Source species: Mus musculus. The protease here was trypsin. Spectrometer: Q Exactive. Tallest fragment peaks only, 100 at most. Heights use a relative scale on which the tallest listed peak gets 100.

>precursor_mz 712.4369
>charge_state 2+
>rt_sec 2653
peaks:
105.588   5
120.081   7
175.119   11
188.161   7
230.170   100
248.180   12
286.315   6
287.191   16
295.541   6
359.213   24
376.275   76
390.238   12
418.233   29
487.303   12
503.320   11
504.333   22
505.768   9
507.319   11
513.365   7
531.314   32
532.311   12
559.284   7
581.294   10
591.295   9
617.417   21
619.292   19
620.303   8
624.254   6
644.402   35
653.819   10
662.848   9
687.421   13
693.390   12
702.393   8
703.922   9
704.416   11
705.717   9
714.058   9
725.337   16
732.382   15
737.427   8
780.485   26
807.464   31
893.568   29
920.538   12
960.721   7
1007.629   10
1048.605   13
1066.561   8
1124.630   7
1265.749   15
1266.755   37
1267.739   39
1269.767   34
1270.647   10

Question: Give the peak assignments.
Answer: 376.275 [y1 +K[TMT6plex]] | 504.333 [y2 +Q] | 617.417 [y3 +L] | 780.485 [y4 +Y] | 893.568 [y5 +L] | 287.191 [b1 +[TMT6plex]-G] | 418.233 [b2 +M] | 531.314 [b3 +I] | 644.402 [b4 +L] | 807.464 [b5 +Y] | 920.538 [b6 +L] | 1048.605 [b7 +Q] | 487.303 [y2-NH3] | 390.238 [a2] | 503.320 [a3] | 703.922 [p-NH3^2+] | 230.170 [cleaved tag]

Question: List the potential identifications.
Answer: [TMT6plex]-GMILYLQK[TMT6plex] - 0.99

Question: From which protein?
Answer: PH and SEC7 domain-containing protein 1 (Psd, Q5DTT2), residues 792 to 799.